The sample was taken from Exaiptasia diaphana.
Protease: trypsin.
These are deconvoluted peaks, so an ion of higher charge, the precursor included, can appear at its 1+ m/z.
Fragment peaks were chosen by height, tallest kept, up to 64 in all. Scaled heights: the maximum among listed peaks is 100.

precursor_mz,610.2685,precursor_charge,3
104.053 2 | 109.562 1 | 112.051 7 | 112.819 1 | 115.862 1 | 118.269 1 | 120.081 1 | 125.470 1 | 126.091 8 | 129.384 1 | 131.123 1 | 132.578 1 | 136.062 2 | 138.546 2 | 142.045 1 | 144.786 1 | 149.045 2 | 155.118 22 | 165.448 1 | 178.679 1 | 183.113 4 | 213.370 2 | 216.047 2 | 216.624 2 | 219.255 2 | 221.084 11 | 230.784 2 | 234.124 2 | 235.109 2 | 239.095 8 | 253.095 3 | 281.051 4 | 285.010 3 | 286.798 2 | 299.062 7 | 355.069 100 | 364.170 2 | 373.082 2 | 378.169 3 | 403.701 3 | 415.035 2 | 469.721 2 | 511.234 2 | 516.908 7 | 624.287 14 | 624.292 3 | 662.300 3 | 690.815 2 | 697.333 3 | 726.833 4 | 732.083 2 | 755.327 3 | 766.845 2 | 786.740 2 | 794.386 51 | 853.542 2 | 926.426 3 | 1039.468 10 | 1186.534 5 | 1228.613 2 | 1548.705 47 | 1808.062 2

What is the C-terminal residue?
It is arginine (R).

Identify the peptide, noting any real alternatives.
S(+79.97)LPAGHFNMPYEMVR [0.99]

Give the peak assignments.
Imm-M: 104.053
Imm-F: 120.081
b2-98: 183.113
a2: 253.095
b8-98(2+): 403.701
y8-18(2+): 511.234
y13(3+): 516.908
PAGHFN internal: 624.287
y10(2+): 662.300
y11(2+): 690.815
y5: 697.333
y6: 794.386
y8: 1039.468
y9: 1186.534
y13: 1548.705